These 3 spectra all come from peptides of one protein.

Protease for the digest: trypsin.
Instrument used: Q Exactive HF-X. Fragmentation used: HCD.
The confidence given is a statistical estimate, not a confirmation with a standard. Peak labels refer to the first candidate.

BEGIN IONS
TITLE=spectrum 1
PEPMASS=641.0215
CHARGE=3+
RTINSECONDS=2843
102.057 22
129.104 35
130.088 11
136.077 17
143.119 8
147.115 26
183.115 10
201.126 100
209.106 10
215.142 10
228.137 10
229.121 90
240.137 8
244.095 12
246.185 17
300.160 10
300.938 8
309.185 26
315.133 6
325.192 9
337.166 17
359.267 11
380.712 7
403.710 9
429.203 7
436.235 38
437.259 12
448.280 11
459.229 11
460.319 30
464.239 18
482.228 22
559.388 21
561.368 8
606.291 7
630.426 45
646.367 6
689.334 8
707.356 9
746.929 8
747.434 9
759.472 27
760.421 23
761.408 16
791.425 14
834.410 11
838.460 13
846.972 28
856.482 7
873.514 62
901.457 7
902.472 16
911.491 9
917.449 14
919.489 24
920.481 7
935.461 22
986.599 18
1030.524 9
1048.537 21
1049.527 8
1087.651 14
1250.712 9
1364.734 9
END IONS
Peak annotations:
| m/z | ion |
|---|---|
| 147.115 | y1 +K |
| 246.185 | y2 +V |
| 359.267 | y3 +L |
| 460.319 | y4 +T |
| 559.388 | y5 +V |
| 630.426 | y6 +A |
| 759.472 | y7 +E |
| 873.514 | y8 +N |
| 437.259 | y8++ |
| 986.599 | y9 +L |
| 1087.651 | y10 +T |
| 1250.712 | y11 +Y |
| 746.929 | y13++ +KN |
| 846.972 | y15++ +AE |
| 911.491 | y16++ +E |
| 229.121 | b2 +VE |
| 300.160 | b3 +A |
| 429.203 | b4 +E |
| 834.410 | b7 +KNY |
| 935.461 | b8 +T |
| 1048.537 | b9 +L |
| 129.104 | y1-H2O |
| 130.088 | y1-NH3 |
| 856.482 | y8-NH3 |
| 838.460 | y15-NH3++ |
| 917.449 | b8-H2O |
| 459.229 | b8-H2O++ |
| 1030.524 | b9-H2O |
| 201.126 | a2 |
| 215.142 | int. TL |
| 228.137 | int. LN |
| 244.095 | int. NE |
| 315.133 | int. NEA |
| 102.057 | immonium E |
| 136.077 | immonium Y |
| 747.434 | y13++ isotope |
Proposed peptide: VEAEKNYTLNEAVTLVK
P(correct): 99%

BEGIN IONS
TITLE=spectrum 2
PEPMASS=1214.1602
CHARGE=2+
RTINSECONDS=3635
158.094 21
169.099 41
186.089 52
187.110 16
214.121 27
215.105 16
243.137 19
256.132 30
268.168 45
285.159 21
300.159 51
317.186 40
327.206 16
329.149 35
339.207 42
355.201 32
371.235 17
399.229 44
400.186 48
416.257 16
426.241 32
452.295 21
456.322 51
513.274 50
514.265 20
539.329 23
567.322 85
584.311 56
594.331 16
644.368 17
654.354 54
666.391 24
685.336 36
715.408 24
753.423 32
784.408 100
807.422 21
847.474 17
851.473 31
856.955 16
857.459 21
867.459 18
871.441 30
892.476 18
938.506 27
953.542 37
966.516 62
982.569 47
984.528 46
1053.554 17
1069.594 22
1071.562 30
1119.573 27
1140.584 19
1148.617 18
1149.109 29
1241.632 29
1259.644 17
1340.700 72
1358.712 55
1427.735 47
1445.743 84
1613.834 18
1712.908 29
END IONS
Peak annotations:
| m/z | ion |
|---|---|
| 317.186 | y3 +NAL |
| 416.257 | y4 +V |
| 644.368 | y6 +LD |
| 715.408 | y7 +A |
| 982.569 | y10 +PAV |
| 1069.594 | y11 +S |
| 685.336 | b6 |
| 784.408 | b7 +V |
| 871.441 | b8 +S |
| 984.528 | b9 +I |
| 1071.562 | b10 +S |
| 1259.644 | b12 +ST |
| 1358.712 | b13 +V |
| 1445.743 | b14 +S |
| 1613.834 | b16 +PA |
| 807.422 | b16++ |
| 1712.908 | b17 +V |
| 856.955 | b17++ |
| 892.476 | b18++ +A |
| 1148.617 | b23++ |
| 300.159 | y3-NH3 |
| 399.229 | y4-NH3 |
| 513.274 | y5-H2O |
| 966.516 | b9-H2O |
| 1053.554 | b10-H2O |
| 1140.584 | b11-H2O |
| 1241.632 | b12-H2O |
| 1340.700 | b13-H2O |
| 1427.735 | b14-H2O |
| 158.094 | int. NA-CO |
| 169.099 | int. PA |
| 186.089 | int. NA |
| 187.110 | int. VS |
| 214.121 | int. VN |
| 215.105 | int. DV |
| 256.132 | int. SPA |
| 268.168 | int. PAV |
| 285.159 | int. VNA |
| 329.149 | int. DVN |
| 339.207 | int. PAVA |
| 355.201 | int. VSPA |
| 400.186 | int. DVNA |
| 452.295 | int. PAVAL |
| 567.322 | int. PAVALD |
| 857.459 | b17++ isotope |
| 1149.109 | b23++ isotope |
Proposed peptide: GVYVEHVSISSTVSPAVALDVNAL
P(correct): 99%

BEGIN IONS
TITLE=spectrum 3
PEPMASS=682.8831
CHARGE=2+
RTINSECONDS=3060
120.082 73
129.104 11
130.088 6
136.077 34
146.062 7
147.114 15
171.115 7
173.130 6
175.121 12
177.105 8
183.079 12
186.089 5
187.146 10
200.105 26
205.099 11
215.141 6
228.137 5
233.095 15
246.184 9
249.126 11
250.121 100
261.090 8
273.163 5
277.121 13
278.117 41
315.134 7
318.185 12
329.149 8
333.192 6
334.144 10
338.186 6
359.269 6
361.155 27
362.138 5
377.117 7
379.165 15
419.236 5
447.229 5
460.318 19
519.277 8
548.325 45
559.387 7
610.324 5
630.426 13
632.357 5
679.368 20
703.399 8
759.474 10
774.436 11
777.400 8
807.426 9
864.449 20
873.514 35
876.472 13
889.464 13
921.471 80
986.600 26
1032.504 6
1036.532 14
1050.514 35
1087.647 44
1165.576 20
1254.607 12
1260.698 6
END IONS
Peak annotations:
| m/z | ion |
|---|---|
| 147.114 | y1 +K |
| 246.184 | y2 +V |
| 359.269 | y3 +L |
| 460.318 | y4 +T |
| 559.387 | y5 +V |
| 630.426 | y6 +A |
| 759.474 | y7 +E |
| 873.514 | y8 +N |
| 986.600 | y9 +L |
| 1087.647 | y10 +T |
| 278.117 | b2 +NY |
| 379.165 | b3 +T |
| 129.104 | y1-H2O |
| 130.088 | y1-NH3 |
| 261.090 | b2-NH3 |
| 361.155 | b3-H2O |
| 362.138 | b3-NH3 |
| 250.121 | a2 |
| 315.134 | int. NEA |
| 136.077 | immonium Y |
Proposed peptide: NYTLNEAVTLVK
P(correct): 99%

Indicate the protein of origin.
Large ribosomal subunit protein uL1 (rplA, A0AB35G256, Leuconostoc gelidum).

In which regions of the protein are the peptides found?
VEAEKNYTLNEAVTLVK (16-32), NYTLNEAVTLVK (21-32), GVYVEHVSISSTVSPAVALDVNAL (207-230).

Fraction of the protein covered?
18% (41 of 230 residues).